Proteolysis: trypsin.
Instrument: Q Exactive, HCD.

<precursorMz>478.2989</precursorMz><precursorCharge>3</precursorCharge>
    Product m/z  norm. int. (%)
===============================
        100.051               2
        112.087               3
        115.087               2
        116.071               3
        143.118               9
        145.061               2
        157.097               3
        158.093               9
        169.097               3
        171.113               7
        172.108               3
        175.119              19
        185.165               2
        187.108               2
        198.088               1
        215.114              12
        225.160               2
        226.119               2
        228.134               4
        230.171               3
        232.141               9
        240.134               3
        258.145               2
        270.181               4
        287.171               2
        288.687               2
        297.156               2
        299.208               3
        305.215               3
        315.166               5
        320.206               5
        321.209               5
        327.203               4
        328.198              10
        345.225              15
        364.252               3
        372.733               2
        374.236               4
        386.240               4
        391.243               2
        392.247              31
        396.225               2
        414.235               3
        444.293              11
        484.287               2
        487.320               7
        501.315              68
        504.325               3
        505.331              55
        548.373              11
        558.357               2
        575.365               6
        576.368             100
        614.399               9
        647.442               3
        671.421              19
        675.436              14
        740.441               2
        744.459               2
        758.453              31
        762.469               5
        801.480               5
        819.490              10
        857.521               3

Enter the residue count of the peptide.
12 residues.

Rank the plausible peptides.
(tmtpro)-SLAVSGLGVIGR 99%

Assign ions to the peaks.
576.368: b3
501.315: y5
505.331: b2
758.453: y8
392.247: b1
671.421: y7
175.119: y1
345.225: y3
675.436: b4
215.114: y2-17
548.373: a3
444.293: y4
328.198: y3-17
819.490: b6
232.141: y2
614.399: y6
158.093: y1-17
143.118: AV-28 internal
487.320: b2-18
171.113: AV internal
315.166: AVSG internal
762.469: b5
801.480: b6-18
228.134: GLG internal
270.181: LGV internal
327.203: GLGV internal
112.087: immonium R-17
364.252: a1
647.442: a4
857.521: y9
305.215: tag ion
169.097: VS-18 internal
240.134: AVS-18 internal
157.097: GV internal
484.287: y5-17
740.441: y8-18
145.061: SG internal
258.145: AVS internal
187.108: VS internal
744.459: b5-18
558.357: b3-18

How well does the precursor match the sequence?
Referenced to the computed m/z of 478.2984, the error is +1.0 ppm.

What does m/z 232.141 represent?
The ion y2 accounts for m/z 232.141: the last 2 residues (GR), charge 1+.

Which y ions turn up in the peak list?
y1, y2, y3, y4, y5, y6, y7, y8 and y9.